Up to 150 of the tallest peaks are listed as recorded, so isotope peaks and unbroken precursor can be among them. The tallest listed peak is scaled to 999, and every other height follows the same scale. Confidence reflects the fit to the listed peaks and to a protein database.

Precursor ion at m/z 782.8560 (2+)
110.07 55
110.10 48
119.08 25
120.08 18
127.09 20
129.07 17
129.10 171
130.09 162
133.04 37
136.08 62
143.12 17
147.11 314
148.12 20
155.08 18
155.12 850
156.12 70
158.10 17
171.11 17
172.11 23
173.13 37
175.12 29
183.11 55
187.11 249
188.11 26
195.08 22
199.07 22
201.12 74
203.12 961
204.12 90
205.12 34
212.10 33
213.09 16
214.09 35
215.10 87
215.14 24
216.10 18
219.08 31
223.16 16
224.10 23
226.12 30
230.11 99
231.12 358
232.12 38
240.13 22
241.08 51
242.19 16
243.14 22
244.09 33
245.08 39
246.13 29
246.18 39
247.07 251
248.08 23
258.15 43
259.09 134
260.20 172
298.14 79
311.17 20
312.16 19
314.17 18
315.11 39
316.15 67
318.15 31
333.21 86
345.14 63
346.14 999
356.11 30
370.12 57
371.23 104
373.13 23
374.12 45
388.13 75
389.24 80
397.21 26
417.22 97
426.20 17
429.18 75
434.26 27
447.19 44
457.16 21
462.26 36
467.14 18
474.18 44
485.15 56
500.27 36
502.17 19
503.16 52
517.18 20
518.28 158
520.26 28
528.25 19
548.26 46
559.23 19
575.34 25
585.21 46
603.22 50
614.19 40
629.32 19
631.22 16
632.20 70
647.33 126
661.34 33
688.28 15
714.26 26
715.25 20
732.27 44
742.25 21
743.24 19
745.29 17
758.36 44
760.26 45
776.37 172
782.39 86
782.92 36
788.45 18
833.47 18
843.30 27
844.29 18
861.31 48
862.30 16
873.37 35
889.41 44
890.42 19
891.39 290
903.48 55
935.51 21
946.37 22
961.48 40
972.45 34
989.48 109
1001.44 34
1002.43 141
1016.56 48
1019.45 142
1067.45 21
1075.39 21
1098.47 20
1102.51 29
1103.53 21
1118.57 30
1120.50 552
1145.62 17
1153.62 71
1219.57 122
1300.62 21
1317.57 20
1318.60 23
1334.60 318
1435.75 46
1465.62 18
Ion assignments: {"147.11": "y1", "260.20": "y2", "389.24": "y3", "518.28": "y4", "647.33": "y5", "776.37": "y6", "891.39": "y7", "1019.45": "y8", "1120.50": "y9", "1219.57": "y10", "1334.60": "y11", "231.12": "b2", "346.14": "b3", "129.10": "y1-H2O", "130.09": "y1-NH3", "242.19": "y2-H2O", "371.23": "y3-H2O", "500.27": "y4-H2O", "629.32": "y5-H2O", "758.36": "y6-H2O", "1001.44": "y8-H2O", "1002.43": "y8-NH3", "1317.57": "y11-NH3", "528.25": "b5-H2O", "203.12": "a2", "318.15": "a3", "173.13": "internal VT-CO", "183.11": "internal VT-H2O", "187.11": "internal DV-CO", "201.12": "internal VT", "212.10": "internal TQ-H2O", "215.10": "internal DV", "215.14": "internal EI-CO", "216.10": "internal QD-CO", "219.08": "internal MD-CO", "230.11": "internal TQ", "241.08": "internal EE-H2O", "243.14": "internal EI", "244.09": "internal QD", "245.08": "internal DE", "247.07": "internal MD", "259.09": "internal EE", "298.14": "internal DVT-H2O", "316.15": "internal DVT", "345.14": "internal TQD", "356.11": "internal DEE-H2O", "370.12": "internal EEE-H2O", "373.13": "internal QDE", "374.12": "internal DEE", "388.13": "internal EEE", "447.19": "internal MDVT", "474.18": "internal TQDE", "503.16": "internal DEEE", "517.18": "internal EEEE", "148.12": "y1 M+1", "188.11": "internal DV-CO M+1", "204.12": "a2 M+1", "232.12": "b2 M+1", "248.08": "internal MD M+1"}
Match: VMDVTQDEEEEIK [99%]
Modified residues: none; Theoretical neutral mass: 1563.6974 Da; Bond coverage: 11 of 12

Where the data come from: Species in the dataset: Spodoptera frugiperda and Trichoplusia ni. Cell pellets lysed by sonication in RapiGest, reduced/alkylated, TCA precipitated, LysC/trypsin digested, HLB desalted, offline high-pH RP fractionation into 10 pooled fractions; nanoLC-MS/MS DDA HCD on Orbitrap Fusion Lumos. Experimental condition: strain: Sf21; material: cells; extract: tryptic peptides, high pH reversed-phase prefractionated; method: MaxQuant Andromeda peak list, HCD FTMS. The sample was digested using trypsin. Processing: isotope clusters collapsed and converted to charge 1; other peaks left as measured.